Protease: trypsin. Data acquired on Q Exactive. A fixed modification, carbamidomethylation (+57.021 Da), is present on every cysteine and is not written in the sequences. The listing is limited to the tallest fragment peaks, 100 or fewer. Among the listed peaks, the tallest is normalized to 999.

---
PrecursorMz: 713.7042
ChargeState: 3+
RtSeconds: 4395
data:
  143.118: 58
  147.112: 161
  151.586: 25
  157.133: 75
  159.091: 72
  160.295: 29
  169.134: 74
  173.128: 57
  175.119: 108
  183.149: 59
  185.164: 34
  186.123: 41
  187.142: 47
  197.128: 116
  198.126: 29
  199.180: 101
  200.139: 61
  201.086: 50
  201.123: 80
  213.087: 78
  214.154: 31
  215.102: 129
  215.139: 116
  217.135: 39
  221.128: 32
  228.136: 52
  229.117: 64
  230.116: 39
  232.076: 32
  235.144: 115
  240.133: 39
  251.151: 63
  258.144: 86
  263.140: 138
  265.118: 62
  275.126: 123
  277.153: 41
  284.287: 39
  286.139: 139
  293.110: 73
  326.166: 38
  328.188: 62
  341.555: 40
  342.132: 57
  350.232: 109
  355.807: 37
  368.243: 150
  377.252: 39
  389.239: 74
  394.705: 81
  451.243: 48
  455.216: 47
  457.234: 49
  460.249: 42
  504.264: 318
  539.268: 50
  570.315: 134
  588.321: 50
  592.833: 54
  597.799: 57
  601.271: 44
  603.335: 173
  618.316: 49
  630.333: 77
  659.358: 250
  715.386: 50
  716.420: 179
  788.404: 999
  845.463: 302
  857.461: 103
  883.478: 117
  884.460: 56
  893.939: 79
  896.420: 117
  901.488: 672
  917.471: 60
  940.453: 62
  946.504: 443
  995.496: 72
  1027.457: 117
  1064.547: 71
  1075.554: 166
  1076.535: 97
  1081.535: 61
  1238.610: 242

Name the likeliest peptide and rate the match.
- HHISIAEIYETELVDIEK, very high

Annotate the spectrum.
788.404 is b7+ | 901.488 is b8+ | 946.504 is y8+ | 504.264 is y4+ | 845.463 is y7+ | 659.358 is b6+ | 1238.610 is y10+ | 716.420 is y6+ | 603.335 is y5+ | 1075.554 is y9+ | 147.112 is y1+ | 570.315 is b5-H2O+ | 275.126 is b2+ | 883.478 is b8-H2O+ | 258.144 is y2-H2O+ | 394.705 is b7++ | 201.123 is int(IS) | 389.239 is y3+ | 293.110 is int(YE) | 1064.547 is b9+ | 229.117 is b4-H2O++ | 251.151 is int(HI) | 265.118 is int(YE-CO) | 328.188 is int(LVD) | 173.128 is int(IS-CO) | 588.321 is b5+ | 201.086 is int(AE) | 457.234 is b4-H2O+ | 451.243 is b8++ | 277.153 is int(IY)
Probable second peptide in the scan: VDALMDEINFMK (2+), giving 215.102 is b2+ | 286.139 is b3+ | 539.268 is y4+ | 896.420 is y7+ | 1027.457 is y8+